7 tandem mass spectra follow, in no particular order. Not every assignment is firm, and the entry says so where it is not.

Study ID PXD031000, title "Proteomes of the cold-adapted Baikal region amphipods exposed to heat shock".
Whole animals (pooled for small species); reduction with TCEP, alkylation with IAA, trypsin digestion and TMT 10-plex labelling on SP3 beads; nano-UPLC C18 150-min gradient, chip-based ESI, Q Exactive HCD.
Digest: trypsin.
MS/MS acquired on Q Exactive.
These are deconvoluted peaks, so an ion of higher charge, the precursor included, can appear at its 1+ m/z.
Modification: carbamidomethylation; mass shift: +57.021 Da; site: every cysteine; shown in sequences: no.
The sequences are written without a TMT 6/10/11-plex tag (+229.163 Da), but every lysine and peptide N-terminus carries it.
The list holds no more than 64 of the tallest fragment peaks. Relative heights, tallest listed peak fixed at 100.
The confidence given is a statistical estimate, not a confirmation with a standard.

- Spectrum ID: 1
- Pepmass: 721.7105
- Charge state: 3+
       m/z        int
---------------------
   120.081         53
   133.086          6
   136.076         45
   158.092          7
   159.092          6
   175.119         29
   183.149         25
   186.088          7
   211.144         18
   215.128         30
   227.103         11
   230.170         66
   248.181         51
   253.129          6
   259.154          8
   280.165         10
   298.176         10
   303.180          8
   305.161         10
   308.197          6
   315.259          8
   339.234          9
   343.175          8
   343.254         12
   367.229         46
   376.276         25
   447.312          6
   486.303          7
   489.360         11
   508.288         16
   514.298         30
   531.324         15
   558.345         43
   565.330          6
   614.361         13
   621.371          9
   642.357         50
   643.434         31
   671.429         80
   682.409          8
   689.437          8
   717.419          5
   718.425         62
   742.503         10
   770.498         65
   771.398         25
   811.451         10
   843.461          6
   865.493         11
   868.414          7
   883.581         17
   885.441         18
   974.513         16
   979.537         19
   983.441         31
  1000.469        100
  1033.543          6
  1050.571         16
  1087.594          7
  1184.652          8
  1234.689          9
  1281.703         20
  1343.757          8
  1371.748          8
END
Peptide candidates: {"HFQENDLANFPLSVFR": "99%"}
Elemental formula: C97[13C]4H148N25[15N]O27
Theoretical neutral mass: 2162.1112 Da
Bond coverage: 13 of 15
Fragment annotation: 120.081 immonium F, 158.092 y1-17, 175.119 y1, 183.149 internal PL-28, 186.088 internal AN, 211.144 internal PL, 230.170 whole tag, 280.165 internal PLS-18, 298.176 internal PLS, 305.161 y2-17, 339.234 a1, 367.229 b1, 486.303 a2, 508.288 y4, 514.298 b2, 614.361 a3, 621.371 y5, 642.357 b3, 718.425 y6, 771.398 b4, 865.493 y7, 868.414 b5-17, 885.441 b5, 979.537 y8, 983.441 b6-17, 1000.469 b6, 1033.543 y9-17, 1050.571 y9

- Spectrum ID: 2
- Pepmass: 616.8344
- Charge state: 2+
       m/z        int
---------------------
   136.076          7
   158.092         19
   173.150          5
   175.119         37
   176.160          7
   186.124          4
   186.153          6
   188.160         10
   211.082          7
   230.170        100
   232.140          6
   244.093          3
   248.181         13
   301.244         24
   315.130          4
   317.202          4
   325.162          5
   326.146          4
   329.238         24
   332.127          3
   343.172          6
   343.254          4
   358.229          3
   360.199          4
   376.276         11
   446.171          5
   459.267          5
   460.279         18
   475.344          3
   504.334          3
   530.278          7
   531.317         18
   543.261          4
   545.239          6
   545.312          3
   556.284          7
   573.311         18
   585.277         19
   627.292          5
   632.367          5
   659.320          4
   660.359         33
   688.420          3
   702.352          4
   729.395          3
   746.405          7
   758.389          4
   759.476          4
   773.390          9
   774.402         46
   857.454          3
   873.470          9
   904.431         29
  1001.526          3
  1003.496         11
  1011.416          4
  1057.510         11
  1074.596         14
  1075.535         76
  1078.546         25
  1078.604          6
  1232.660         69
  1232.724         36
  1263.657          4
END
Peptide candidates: {"VMAENVQGR": "99%"}
Elemental formula: C48[13C]4H90N15[15N]O16S
Theoretical neutral mass: 1231.6546 Da
Bond coverage: 8 of 8
Fragment annotation: 158.092 y1-17, 175.119 y1, 230.170 whole tag, 232.140 y2, 301.244 a1, 315.130 internal AEN, 329.238 b1, 332.127 internal MAE, 343.172 y3-17, 360.199 y3, 446.171 internal MAEN, 459.267 y4, 460.279 b2, 531.317 b3, 556.284 y5-17, 573.311 y5, 632.367 a4, 660.359 b4, 702.352 y6, 746.405 a5, 773.390 y7, 774.402 b5, 873.470 b6, 904.431 y8, 1001.526 b7, 1232.660 p

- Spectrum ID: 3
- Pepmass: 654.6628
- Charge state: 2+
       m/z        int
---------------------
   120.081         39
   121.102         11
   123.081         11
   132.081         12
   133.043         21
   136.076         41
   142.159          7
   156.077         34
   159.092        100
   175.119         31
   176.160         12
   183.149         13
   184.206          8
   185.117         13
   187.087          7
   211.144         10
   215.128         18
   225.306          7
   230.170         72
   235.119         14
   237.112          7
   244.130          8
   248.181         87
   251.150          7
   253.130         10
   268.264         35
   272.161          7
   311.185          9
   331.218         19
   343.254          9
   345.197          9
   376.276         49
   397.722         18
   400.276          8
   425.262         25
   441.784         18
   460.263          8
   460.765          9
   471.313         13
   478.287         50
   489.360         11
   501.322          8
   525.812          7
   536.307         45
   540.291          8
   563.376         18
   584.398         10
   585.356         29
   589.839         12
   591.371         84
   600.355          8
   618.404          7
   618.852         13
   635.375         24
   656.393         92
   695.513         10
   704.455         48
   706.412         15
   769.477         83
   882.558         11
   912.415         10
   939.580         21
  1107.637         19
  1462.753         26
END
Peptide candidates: no peptide assigned

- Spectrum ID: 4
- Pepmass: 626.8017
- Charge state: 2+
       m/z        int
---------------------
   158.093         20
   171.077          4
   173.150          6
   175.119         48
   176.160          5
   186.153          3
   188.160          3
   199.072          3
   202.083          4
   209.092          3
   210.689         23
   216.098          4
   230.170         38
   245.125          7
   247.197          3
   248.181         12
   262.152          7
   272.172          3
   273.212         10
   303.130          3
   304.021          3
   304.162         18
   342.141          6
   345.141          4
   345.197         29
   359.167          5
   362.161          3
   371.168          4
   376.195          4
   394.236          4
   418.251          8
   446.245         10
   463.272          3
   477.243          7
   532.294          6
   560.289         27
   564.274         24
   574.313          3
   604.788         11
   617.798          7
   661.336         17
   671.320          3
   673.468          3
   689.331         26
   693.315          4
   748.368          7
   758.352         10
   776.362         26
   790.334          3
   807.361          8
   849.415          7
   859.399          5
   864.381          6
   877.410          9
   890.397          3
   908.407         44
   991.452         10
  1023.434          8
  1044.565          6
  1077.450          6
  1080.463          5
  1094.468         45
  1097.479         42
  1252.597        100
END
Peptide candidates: {"DTNESTNSR": "99%"}
Elemental formula: C45[13C]4H82N15[15N]O22
Theoretical neutral mass: 1251.5894 Da
Bond coverage: 8 of 8
Fragment annotation: 158.093 y1-17, 175.119 y1, 202.083 internal NS, 216.098 internal TN, 230.170 whole tag, 245.125 y2-17, 262.152 y2, 303.130 internal STN, 345.141 internal TNE, 345.197 b1, 359.167 y3-17, 376.195 y3, 418.251 a2, 446.245 b2, 477.243 y4, 532.294 a3, 560.289 b3, 564.274 y5, 617.798 p-18^2, 661.336 a4, 671.320 b4-18, 689.331 b4, 693.315 y6, 748.368 a5, 758.352 b5-18, 776.362 b5, 790.334 y7-17, 807.361 y7, 849.415 a6, 859.399 b6-18, 877.410 b6, 890.397 y8-18, 908.407 y8, 991.452 b7, 1252.597 p

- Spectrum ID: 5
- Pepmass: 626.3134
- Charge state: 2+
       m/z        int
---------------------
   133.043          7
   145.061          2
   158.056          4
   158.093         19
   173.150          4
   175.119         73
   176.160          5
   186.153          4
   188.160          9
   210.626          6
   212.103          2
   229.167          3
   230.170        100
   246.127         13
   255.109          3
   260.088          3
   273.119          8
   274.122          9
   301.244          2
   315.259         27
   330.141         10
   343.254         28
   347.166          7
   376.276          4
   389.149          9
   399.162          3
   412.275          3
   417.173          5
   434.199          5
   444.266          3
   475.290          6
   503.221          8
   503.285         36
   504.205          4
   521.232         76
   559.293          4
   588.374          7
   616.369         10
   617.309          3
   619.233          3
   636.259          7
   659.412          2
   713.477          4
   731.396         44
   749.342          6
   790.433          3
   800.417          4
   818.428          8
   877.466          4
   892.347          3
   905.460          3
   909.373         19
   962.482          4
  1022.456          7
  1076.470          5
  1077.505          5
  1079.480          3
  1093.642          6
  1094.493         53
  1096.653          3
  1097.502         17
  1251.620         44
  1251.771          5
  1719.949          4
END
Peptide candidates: {"ICIDSSGDR": "99%"}
Elemental formula: C47[13C]4H87N14[15N]O19S
Theoretical neutral mass: 1250.6128 Da
Bond coverage: 8 of 8
Fragment annotation: 133.043 immonium C(cam), 145.061 internal SG, 158.093 y1-17, 175.119 y1, 230.170 whole tag, 246.127 internal CI-28, 260.088 internal SGD, 273.119 y2-17, 274.122 internal CI, 315.259 a1, 330.141 y3-17, 343.254 b1, 347.166 y3, 389.149 internal CID, 417.173 y4-17, 434.199 y4, 475.290 a2, 503.221 y5-18, 503.285 b2, 504.205 y5-17, 521.232 y5, 588.374 a3, 616.369 b3, 617.309 p-18^2, 619.233 y6-17, 636.259 y6, 731.396 b4, 749.342 y7, 790.433 a5, 800.417 b5-18, 818.428 b5, 877.466 a6, 892.347 y8-17, 905.460 b6, 909.373 y8, 962.482 b7, 1077.505 b8, 1251.620 p

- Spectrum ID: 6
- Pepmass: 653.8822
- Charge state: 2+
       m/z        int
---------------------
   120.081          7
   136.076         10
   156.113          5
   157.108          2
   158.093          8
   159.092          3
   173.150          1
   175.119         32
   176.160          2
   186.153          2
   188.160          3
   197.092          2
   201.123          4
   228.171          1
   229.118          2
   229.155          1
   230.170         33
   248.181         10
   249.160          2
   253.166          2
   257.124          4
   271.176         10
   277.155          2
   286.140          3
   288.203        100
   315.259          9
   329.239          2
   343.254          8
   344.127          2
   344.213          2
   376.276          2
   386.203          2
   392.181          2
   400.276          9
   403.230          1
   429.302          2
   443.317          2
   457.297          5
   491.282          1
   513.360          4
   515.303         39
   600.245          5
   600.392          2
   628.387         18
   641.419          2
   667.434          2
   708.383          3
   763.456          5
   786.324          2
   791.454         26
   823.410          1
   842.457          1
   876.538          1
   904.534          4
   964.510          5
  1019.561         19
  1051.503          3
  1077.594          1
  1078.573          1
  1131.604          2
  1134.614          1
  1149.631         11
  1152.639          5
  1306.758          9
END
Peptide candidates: {"IGDLYIDLR": "95%"}
Elemental formula: C57[13C]4H100N13[15N]O17
Theoretical neutral mass: 1305.7495 Da
Bond coverage: 8 of 8
Fragment annotation: 136.076 immonium Y, 157.108 y1-18, 158.093 y1-17, 175.119 y1, 201.123 internal DL-28, 229.118 internal DL, 230.170 whole tag, 249.160 internal LY-28, 271.176 y2-17, 277.155 internal LY, 286.140 internal GDL, 288.203 y2, 315.259 a1, 343.254 b1, 386.203 y3-17, 392.181 internal DLY, 400.276 b2, 403.230 y3, 515.303 b3, 600.392 a4, 628.387 b4, 763.456 a5, 791.454 b5, 876.538 a6, 904.534 b6, 964.510 y8, 1019.561 b7, 1306.758 p

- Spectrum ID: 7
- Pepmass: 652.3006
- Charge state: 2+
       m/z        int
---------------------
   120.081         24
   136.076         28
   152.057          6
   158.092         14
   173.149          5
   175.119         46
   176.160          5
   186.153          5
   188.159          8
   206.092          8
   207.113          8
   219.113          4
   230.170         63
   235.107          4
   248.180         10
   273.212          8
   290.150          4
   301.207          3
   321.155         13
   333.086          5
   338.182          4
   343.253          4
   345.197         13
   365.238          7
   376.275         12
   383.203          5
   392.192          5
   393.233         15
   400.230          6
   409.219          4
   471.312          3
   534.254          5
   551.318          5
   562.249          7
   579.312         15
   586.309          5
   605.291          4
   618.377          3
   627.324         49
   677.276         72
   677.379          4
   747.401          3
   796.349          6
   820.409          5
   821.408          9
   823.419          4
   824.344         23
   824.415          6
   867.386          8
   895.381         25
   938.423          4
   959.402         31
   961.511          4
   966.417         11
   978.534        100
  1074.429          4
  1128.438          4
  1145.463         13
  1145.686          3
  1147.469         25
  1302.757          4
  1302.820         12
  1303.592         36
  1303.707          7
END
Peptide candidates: {"DGCDFAAYR": "95%"}
Elemental formula: C53[13C]4H83N14[15N]O18S
Theoretical neutral mass: 1302.5866 Da
Bond coverage: 7 of 8
Fragment annotation: 120.081 immonium F, 136.076 immonium Y, 158.092 y1-17, 175.119 y1, 207.113 internal AY-28, 219.113 internal FA, 230.170 whole tag, 235.107 internal AY, 290.150 internal FAA, 321.155 y2-17, 333.086 internal GCD, 338.182 y2, 345.197 b1, 392.192 y3-17, 409.219 y3, 534.254 a3, 562.249 b3, 627.324 y5, 677.276 b4, 796.349 a5, 824.344 b5, 867.386 a6, 895.381 b6, 938.423 a7, 959.402 y8, 966.417 b7, 1303.592 p